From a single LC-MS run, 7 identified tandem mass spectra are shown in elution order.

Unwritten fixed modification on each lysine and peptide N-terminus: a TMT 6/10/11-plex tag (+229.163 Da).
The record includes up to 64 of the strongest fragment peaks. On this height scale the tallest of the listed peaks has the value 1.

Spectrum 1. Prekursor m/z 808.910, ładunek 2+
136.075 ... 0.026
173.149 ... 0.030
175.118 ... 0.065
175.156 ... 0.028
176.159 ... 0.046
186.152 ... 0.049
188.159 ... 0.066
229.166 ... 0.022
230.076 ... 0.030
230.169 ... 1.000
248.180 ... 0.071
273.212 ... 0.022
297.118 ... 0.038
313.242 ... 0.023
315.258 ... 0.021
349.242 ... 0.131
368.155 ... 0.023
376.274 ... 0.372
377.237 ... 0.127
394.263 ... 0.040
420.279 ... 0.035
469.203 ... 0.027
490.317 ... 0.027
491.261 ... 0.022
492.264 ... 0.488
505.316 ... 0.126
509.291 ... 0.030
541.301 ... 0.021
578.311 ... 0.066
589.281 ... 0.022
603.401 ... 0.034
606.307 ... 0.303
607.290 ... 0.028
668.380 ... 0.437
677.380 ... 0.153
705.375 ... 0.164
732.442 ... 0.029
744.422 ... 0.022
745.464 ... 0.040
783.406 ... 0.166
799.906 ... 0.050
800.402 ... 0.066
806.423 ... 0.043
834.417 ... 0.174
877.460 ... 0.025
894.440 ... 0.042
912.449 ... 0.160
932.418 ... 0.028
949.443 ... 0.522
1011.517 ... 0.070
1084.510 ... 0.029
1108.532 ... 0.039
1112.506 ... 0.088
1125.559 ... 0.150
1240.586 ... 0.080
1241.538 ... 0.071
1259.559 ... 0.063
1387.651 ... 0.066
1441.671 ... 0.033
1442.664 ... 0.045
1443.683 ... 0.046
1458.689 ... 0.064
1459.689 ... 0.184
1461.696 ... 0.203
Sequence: FDNVEDYEK
Probability: 99%
Interpreted peaks: [(376.274, "y1"), (505.316, "y2"), (668.380, "y3"), (783.406, "y4"), (912.449, "y5"), (1011.517, "y6"), (1125.559, "y7"), (1240.586, "y8"), (377.237, "b1"), (492.264, "b2"), (606.307, "b3"), (705.375, "b4"), (834.417, "b5"), (949.443, "b6"), (1112.506, "b7"), (1241.538, "b8"), (894.440, "y5-H2O"), (1108.532, "y7-NH3"), (589.281, "b3-NH3"), (932.418, "b6-NH3"), (349.242, "a1"), (578.311, "a3"), (677.380, "a4"), (806.423, "a5"), (1084.510, "a7"), (799.906, "parent-H2O²⁺"), (800.402, "parent-NH3²⁺"), (230.076, "internal DN"), (136.075, "immonium Y"), (230.169, "cleaved tag")]

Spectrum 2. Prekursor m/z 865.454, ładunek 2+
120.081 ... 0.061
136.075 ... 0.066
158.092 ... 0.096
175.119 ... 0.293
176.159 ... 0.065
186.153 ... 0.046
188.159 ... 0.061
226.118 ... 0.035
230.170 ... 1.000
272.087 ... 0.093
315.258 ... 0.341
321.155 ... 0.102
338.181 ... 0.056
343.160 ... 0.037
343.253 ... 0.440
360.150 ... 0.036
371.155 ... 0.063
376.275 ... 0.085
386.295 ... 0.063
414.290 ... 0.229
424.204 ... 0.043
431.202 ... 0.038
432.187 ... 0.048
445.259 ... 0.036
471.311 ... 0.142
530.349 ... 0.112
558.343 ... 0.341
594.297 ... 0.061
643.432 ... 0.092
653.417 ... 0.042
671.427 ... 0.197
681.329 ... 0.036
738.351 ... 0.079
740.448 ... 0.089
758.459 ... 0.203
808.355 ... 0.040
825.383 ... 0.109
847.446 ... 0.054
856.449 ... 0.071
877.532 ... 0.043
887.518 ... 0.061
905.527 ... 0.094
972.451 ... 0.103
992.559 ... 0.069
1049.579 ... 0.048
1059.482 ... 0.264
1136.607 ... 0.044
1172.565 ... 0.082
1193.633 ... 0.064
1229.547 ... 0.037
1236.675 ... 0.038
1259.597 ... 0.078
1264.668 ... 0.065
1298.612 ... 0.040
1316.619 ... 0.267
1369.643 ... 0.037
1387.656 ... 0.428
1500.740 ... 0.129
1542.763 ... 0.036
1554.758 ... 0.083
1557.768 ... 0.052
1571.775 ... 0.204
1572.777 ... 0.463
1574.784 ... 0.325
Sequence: LAGSISFSGSGAQYR
Probability: 99%
Interpreted peaks: [(175.119, "y1"), (338.181, "y2"), (594.297, "y5"), (681.329, "y6"), (738.351, "y7"), (825.383, "y8"), (972.451, "y9"), (1059.482, "y10"), (1172.565, "y11"), (1259.597, "y12"), (1316.619, "y13"), (1387.656, "y14"), (343.253, "b1"), (414.290, "b2"), (471.311, "b3"), (558.343, "b4"), (671.427, "b5"), (758.459, "b6"), (905.527, "b7"), (992.559, "b8"), (1049.579, "b9"), (1136.607, "b10"), (1193.633, "b11"), (1264.668, "b12"), (158.092, "y1-NH3"), (321.155, "y2-NH3"), (808.355, "y8-NH3"), (1298.612, "y13-H2O"), (1369.643, "y14-H2O"), (653.417, "b5-H2O"), (740.448, "b6-H2O"), (887.518, "b7-H2O"), (315.258, "a1"), (386.295, "a2"), (530.349, "a4"), (643.432, "a5"), (877.532, "a7"), (1236.675, "a12"), (856.449, "parent-H2O²⁺"), (120.081, "immonium F"), (136.075, "immonium Y"), (230.170, "cleaved tag")]

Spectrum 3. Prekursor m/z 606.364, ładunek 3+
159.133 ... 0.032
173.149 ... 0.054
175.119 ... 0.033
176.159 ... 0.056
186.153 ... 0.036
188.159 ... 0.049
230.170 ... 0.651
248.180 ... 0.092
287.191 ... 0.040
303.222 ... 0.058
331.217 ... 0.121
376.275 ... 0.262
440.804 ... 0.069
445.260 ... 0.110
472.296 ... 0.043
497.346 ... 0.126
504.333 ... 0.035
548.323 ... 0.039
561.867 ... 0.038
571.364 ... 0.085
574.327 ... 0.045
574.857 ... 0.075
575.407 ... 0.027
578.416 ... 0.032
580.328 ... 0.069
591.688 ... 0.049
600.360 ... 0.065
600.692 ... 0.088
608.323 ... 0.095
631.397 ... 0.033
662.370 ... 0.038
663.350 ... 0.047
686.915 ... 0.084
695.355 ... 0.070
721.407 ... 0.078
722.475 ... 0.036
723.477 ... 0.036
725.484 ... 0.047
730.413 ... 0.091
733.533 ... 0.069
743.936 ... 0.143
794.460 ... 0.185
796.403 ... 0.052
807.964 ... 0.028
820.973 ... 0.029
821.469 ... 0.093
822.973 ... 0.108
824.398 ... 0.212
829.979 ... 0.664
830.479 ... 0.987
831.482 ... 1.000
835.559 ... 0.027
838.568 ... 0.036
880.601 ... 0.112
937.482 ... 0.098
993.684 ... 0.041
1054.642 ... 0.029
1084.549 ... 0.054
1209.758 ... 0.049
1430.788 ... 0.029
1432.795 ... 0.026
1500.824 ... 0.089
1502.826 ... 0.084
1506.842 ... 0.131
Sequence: TNYSEIFKK
Probability: 99%
Source protein: RE45833p (Fundc1, Q9VL16)
Species: Drosophila melanogaster
Interpreted peaks: [(376.275, "y1"), (733.533, "y2"), (880.601, "y3"), (440.804, "y3²⁺"), (993.684, "y4"), (497.346, "y4²⁺"), (561.867, "y5²⁺"), (1209.758, "y6"), (686.915, "y7²⁺"), (743.936, "y8²⁺"), (331.217, "b1"), (445.260, "b2"), (608.323, "b3"), (695.355, "b4"), (824.398, "b5"), (937.482, "b6"), (1084.549, "b7"), (721.407, "b8²⁺"), (303.222, "a1"), (580.328, "a3"), (796.403, "a5"), (600.360, "parent-H2O³⁺"), (600.692, "parent-NH3³⁺"), (230.170, "cleaved tag")]

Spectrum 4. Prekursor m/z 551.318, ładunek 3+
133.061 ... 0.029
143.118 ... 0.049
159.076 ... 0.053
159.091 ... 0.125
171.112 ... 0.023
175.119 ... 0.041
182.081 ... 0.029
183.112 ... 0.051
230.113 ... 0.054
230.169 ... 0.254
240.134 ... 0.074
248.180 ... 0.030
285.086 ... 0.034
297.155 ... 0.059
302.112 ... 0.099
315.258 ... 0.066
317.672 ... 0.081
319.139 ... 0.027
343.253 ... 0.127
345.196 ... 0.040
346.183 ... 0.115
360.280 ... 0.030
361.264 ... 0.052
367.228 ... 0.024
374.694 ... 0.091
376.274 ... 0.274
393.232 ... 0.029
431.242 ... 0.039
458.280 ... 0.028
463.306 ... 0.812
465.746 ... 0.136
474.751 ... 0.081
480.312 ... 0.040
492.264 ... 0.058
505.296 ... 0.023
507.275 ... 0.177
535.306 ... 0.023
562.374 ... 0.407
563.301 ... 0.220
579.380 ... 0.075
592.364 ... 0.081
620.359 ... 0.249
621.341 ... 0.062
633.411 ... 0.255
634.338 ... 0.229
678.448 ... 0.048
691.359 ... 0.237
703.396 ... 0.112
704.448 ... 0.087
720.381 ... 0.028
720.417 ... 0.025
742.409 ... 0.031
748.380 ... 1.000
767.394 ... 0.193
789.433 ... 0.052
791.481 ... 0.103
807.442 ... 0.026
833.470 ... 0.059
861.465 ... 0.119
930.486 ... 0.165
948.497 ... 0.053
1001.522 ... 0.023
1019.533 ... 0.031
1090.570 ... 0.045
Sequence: DFAAGGISAAVSK
Probability: 99%
Source protein: ADP,ATP carrier protein (sesB, Q26365)
Species: Drosophila melanogaster
Interpreted peaks: [(376.274, "y1"), (463.306, "y2"), (562.374, "y3"), (633.411, "y4"), (704.448, "y5"), (791.481, "y6"), (345.196, "b1"), (492.264, "b2"), (563.301, "b3"), (634.338, "b4"), (691.359, "b5"), (748.380, "b6"), (861.465, "b7"), (948.497, "b8"), (1019.533, "b9"), (1090.570, "b10"), (930.486, "b8-H2O"), (1001.522, "b9-H2O"), (535.306, "a3"), (720.381, "a6"), (833.470, "a7"), (143.118, "internal GI-CO"), (159.076, "internal SA"), (171.112, "internal GI"), (230.113, "internal SAA"), (230.169, "cleaved tag")]

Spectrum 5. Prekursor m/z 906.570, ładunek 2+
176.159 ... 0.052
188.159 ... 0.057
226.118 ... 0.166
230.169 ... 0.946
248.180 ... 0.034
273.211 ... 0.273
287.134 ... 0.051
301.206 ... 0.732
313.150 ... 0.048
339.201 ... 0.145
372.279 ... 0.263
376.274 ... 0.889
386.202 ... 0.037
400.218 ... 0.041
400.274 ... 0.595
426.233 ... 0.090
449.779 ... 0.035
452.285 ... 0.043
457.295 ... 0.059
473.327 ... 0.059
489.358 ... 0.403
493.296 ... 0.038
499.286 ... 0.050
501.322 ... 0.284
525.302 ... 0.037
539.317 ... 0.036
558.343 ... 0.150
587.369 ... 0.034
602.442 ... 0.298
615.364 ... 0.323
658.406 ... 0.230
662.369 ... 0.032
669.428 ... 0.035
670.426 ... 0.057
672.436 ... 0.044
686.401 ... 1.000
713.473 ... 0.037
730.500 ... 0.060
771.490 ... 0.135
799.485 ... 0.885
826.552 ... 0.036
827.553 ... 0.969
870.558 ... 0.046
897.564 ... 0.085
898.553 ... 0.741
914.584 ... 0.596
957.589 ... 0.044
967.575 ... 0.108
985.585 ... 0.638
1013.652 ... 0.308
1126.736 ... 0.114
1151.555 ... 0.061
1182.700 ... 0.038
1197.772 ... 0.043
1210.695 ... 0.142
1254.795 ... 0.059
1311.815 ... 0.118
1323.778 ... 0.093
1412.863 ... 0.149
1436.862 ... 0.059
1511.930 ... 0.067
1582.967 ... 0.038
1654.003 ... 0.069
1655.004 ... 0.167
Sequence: AVTGGAIVSPQLIK
Probability: 99%
Source protein: Medium-chain acyl-CoA ligase ACSF2, mitochondrial (Acsf2, Q9VMR6)
Species: Drosophila melanogaster
Interpreted peaks: [(376.274, "y1"), (489.358, "y2"), (602.442, "y3"), (730.500, "y4"), (827.553, "y5"), (914.584, "y6"), (1013.652, "y7"), (1126.736, "y8"), (1197.772, "y9"), (1254.795, "y10"), (1311.815, "y11"), (1412.863, "y12"), (1511.930, "y13"), (301.206, "b1"), (400.274, "b2"), (501.322, "b3"), (558.343, "b4"), (615.364, "b5"), (686.401, "b6"), (799.485, "b7"), (898.553, "b8"), (985.585, "b9"), (1210.695, "b11"), (1323.778, "b12"), (1436.862, "b13"), (713.473, "y4-NH3"), (967.575, "b9-H2O"), (273.211, "a1"), (372.279, "a2"), (473.327, "a3"), (587.369, "a5"), (658.406, "a6"), (771.490, "a7"), (870.558, "a8"), (957.589, "a9"), (1182.700, "a11"), (897.564, "parent-H2O²⁺"), (226.118, "internal PQ"), (287.134, "internal TGGA"), (313.150, "internal SPQ"), (339.201, "internal PQL"), (426.233, "internal SPQL"), (452.285, "internal PQLI"), (230.169, "cleaved tag")]

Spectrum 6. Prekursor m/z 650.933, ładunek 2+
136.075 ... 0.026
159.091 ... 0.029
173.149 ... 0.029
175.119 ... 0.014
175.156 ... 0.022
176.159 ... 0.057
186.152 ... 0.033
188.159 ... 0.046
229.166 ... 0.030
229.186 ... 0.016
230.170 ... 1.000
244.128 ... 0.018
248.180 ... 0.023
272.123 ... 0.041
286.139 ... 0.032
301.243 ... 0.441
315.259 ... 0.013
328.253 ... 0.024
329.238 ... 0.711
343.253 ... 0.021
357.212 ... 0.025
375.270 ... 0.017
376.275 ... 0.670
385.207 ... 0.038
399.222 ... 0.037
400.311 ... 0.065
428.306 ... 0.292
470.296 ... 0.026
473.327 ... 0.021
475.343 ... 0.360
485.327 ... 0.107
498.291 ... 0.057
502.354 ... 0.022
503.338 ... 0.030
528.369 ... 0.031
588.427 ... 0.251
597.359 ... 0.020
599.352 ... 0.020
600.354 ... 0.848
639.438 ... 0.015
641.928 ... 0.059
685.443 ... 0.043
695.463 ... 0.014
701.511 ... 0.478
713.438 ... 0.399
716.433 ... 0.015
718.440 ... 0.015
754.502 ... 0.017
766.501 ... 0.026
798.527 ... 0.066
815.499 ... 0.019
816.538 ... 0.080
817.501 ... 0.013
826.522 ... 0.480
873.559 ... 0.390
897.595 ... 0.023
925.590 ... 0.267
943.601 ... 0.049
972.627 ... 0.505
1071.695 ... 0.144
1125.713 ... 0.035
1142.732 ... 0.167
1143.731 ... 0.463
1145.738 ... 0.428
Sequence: VVGDLLVK
Probability: 99%
Source protein: Mitochondrial proton/calcium exchanger protein (Letm1, P91927)
Species: Drosophila melanogaster
Interpreted peaks: [(376.275, "y1"), (475.343, "y2"), (588.427, "y3"), (701.511, "y4"), (816.538, "y5"), (873.559, "y6"), (972.627, "y7"), (329.238, "b1"), (428.306, "b2"), (485.327, "b3"), (600.354, "b4"), (713.438, "b5"), (826.522, "b6"), (925.590, "b7"), (798.527, "y5-H2O"), (301.243, "a1"), (400.311, "a2"), (685.443, "a5"), (897.595, "a7"), (641.928, "parent-H2O²⁺"), (272.123, "internal VGD"), (286.139, "internal GDL"), (385.207, "internal VGDL"), (399.222, "internal GDLL"), (230.170, "cleaved tag")]

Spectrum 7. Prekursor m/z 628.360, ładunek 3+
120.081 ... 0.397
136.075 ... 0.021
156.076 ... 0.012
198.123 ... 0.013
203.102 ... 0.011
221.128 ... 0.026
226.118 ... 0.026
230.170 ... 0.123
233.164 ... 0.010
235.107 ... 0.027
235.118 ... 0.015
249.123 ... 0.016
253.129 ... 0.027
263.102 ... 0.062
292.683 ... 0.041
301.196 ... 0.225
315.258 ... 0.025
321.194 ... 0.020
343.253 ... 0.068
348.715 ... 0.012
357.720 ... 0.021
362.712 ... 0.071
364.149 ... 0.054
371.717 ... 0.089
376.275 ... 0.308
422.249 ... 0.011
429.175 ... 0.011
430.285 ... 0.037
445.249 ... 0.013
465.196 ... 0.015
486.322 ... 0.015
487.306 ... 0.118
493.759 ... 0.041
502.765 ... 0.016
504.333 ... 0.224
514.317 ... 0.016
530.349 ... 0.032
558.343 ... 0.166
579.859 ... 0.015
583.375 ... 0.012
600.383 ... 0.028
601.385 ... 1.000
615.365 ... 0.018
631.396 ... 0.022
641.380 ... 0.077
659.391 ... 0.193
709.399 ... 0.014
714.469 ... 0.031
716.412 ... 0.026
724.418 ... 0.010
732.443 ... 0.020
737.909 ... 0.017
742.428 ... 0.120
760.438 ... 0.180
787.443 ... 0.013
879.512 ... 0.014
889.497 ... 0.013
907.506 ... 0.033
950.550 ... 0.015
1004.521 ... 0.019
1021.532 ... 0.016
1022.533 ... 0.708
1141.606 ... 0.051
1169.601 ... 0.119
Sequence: ISGATTFDFIPQK
Probability: 99%
Source protein: Calcium/calmodulin-dependent protein kinase type II alpha chain (CaMKII, Q00168)
Species: Drosophila melanogaster
Interpreted peaks: [(376.275, "y1"), (504.333, "y2"), (601.385, "y3"), (301.196, "y3²⁺"), (714.469, "y4"), (343.253, "b1"), (430.285, "b2"), (487.306, "b3"), (558.343, "b4"), (659.391, "b5"), (760.438, "b6"), (907.506, "b7"), (1022.533, "b8"), (1169.601, "b9"), (486.322, "y2-H2O"), (583.375, "y3-H2O"), (292.683, "y3-NH3²⁺"), (641.380, "b5-H2O"), (742.428, "b6-H2O"), (889.497, "b7-H2O"), (1004.521, "b8-H2O"), (315.258, "a1"), (530.349, "a4"), (631.396, "a5"), (732.443, "a6"), (879.512, "a7"), (1141.606, "a9"), (198.123, "internal PQ-CO"), (203.102, "internal TT"), (221.128, "internal TF-CO"), (226.118, "internal PQ"), (235.107, "internal FD-CO"), (249.123, "internal TF"), (263.102, "internal FD"), (364.149, "internal TFD"), (465.196, "internal TTFD"), (120.081, "immonium F"), (230.170, "cleaved tag")]

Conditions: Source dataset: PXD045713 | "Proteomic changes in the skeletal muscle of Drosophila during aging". The specimen is from Drosophila melanogaster. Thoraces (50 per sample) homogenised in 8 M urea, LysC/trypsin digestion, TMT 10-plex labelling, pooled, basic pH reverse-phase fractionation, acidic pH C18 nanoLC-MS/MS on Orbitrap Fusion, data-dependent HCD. The sample: run type: fraction series; strain: w1118; material: thorax (skeletal muscle), male; mixed conditions: age 1 week and 8 weeks; fraction: 5. Peptides were generated by digestion with trypsin. The fragmentation method was HCD, and the measurements were made on Orbitrap Fusion.